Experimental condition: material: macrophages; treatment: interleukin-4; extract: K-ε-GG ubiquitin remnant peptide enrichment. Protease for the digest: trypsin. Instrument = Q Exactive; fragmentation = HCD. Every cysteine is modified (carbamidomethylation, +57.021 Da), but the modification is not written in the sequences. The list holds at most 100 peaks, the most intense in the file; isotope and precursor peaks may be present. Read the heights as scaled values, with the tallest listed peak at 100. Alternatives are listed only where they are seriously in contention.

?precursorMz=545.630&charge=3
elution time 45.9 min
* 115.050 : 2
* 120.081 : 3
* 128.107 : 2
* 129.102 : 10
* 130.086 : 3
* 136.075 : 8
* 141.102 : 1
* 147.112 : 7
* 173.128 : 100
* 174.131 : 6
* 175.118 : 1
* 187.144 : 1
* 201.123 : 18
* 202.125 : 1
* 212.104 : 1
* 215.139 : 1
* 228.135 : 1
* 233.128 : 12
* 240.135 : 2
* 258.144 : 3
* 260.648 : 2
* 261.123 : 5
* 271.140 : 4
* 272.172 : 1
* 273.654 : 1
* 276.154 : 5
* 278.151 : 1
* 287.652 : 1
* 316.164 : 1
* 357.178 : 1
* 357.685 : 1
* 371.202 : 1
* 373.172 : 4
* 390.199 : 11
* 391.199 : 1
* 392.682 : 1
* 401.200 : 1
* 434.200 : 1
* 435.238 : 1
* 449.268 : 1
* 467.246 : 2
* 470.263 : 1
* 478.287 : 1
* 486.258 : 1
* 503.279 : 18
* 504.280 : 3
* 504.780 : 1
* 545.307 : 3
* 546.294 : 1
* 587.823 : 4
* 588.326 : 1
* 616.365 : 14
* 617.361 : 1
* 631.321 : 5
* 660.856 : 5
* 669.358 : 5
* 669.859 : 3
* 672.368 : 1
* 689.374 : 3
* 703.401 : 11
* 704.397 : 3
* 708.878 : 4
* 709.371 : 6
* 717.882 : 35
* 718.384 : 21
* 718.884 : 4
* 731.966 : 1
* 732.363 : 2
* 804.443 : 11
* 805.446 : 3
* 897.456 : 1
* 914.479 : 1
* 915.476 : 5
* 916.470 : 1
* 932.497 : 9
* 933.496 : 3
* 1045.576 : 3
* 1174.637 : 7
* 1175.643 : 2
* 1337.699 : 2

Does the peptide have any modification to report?
Yes, record a diglycine remnant of ubiquitin on K5.

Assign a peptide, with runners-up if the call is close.
SLPYK[GG]QTSLLNEK
ID confidence: 0.99

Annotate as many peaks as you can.
y1+ = 147.112, y2+ = 276.154, y3+ = 390.199, y4+ = 503.279, y5+ = 616.365, y6+ = 703.401, y7+ = 804.443, y9+ = 1174.637, y9++ = 587.823, y10+ = 1337.699, y10++ = 669.358, y11++ = 717.882, b2+ = 201.123, y1-H2O+ = 129.102, y1-NH3+ = 130.086, y2-H2O+ = 258.144, y3-NH3+ = 373.172, y4-NH3+ = 486.258, y8-NH3+ = 915.476, y11-H2O++ = 708.878, y11-NH3++ = 709.371, b7-H2O+ = 914.479, a2+ = 173.128, internal-LN = 228.135, internal-PY-CO = 233.128, internal-PY = 261.123, internal-LNE = 357.178, internal-K[GG]Q = 371.202, internal-LLNE = 470.263, internal-PYK[GG]Q = 631.321, internal-PYK[GG]QT = 732.363, Y immonium = 136.075, a2+ 13C = 174.131, b2+ 13C = 202.125, y3+ 13C = 391.199, y4+ 13C = 504.280, y9++ 13C = 588.326, y10++ 13C = 669.859, y11++ 13C = 718.384, y11++ 13C2 = 718.884, y7+ 13C = 805.446, y9+ 13C = 1175.643

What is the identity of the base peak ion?
Peak at m/z 173.128, assigned a2+: the first 2 residues (SL), charge 1+, minus CO.

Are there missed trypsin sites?
No.